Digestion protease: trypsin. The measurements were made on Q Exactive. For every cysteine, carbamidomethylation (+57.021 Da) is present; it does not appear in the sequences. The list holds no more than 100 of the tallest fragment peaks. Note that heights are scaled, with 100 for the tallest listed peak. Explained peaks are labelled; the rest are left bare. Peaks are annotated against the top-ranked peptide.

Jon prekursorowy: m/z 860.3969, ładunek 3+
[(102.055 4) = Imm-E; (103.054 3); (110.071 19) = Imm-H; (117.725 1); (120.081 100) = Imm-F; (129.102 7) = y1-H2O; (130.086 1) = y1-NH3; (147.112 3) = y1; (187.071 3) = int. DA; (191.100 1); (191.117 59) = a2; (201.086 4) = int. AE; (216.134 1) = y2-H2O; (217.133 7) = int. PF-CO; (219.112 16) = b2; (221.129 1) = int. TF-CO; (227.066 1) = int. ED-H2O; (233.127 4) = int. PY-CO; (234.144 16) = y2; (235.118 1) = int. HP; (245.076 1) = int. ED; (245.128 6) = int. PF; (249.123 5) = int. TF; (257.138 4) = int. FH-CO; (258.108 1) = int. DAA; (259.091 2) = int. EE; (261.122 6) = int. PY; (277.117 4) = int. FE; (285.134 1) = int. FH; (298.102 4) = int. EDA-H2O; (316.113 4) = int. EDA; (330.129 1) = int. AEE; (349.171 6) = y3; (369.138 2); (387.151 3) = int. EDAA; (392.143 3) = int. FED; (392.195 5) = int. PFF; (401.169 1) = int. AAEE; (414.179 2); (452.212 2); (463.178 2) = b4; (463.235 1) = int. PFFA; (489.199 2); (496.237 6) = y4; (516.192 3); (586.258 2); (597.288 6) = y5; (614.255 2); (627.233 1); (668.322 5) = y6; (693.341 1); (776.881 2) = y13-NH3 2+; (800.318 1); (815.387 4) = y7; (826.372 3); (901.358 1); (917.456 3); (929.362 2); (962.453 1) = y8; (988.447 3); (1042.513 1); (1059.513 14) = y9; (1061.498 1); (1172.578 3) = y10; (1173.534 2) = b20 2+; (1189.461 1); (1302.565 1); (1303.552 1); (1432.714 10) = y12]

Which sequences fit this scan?
  AFEDAAEEFHPYIPFFATFDSK [0.99]